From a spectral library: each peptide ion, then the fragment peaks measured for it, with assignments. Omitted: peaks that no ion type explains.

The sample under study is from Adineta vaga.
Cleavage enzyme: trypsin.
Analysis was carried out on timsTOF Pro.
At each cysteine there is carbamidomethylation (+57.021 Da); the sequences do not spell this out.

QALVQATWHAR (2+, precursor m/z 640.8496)
200.10  5 (b2)
246.16  4 (y2)
295.18  9 (b3-H2O)
296.16  14 (b3-NH3)
313.19  31 (b3)
324.15  4 (WH internal)
383.22  6 (y3)
394.25  11 (b4-H2O)
395.23  8 (b4-NH3)
412.26  10 (b4)
484.76  5 (y8++)
522.31  8 (b5-H2O)
541.30  7 (y9++)
569.30  28 (y4)
631.84  44 (prec-H2O++)
632.34  59 (prec-H2O++ 13C)
652.33  4 (y5-H2O)
670.34  45 (y5)
724.36  8 (y6-NH3)
741.38  92 (y6)
852.42  27 (y7-NH3)
869.44  100 (y7)
951.48  7 (y8-NH3)
968.51  47 (y8)
1081.59  33 (y9)
1152.63  7 (y10)
P(correct): 99%